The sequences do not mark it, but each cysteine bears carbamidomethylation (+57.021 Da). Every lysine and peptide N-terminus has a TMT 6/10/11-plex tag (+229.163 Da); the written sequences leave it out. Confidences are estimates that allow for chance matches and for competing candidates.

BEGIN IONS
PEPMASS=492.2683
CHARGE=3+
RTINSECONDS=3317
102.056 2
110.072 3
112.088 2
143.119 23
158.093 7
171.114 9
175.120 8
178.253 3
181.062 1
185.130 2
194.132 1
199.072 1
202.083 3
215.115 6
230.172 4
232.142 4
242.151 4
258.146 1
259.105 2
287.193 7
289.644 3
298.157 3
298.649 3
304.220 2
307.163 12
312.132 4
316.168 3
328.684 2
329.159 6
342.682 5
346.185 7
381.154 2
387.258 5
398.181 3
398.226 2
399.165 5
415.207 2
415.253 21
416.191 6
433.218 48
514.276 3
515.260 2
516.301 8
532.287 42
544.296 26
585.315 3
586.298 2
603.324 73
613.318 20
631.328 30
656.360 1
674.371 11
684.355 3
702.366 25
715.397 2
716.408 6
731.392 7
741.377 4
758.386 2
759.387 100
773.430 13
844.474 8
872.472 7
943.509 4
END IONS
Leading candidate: GQESAGIAVSNGR - secure
PTMs: only the fixed ones
Calculated monoisotopic mass: 1473.7739 Da
Precursor mass error: +6.2 ppm
Backbone bonds with an ion: 12 of 12
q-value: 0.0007
Protein: Amidophosphoribosyltransferase (purF, B8FP02)
Position in protein: 40-52
Residues whose order the peaks leave open: none
Identified fragments: imm(E) (102.056), imm(R-NH3) (112.088), GI-CO internal (143.119), y1-NH3 (158.093), GI internal (171.114), y1 (175.120), IA internal (185.130), SN internal (202.083), y2-NH3 (215.115), intact tag (230.172), y2 (232.142), AGI internal (242.151), AVS internal (258.146), SNG internal (259.105), b1 (287.193), y3-NH3 (329.159), y3 (346.185), a2 (387.258), b2-NH3 (398.226), y4-H2O (415.207), b2 (415.253), y4-NH3 (416.191), y4 (433.218), y5-H2O (514.276), y5-NH3 (515.260), a3 (516.301), y5 (532.287), b3 (544.296), y6-H2O (585.315), y6-NH3 (586.298), y6 (603.324), b4-H2O (613.318), b4 (631.328), a5 (674.371), b5-H2O (684.355), b5 (702.366), y7 (716.408), a6 (731.392), b6-H2O (741.377), b6 (759.387), y8 (773.430), y9 (844.474), b7 (872.472), b8 (943.509)

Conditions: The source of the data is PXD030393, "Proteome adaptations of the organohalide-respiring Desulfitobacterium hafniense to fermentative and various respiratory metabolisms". Sample species: Desulfitobacterium hafniense DCB-2. Enzymatic digestion was performed using trypsin. The instrument was Orbitrap Fusion Lumos, and the fragmentation method was HCD.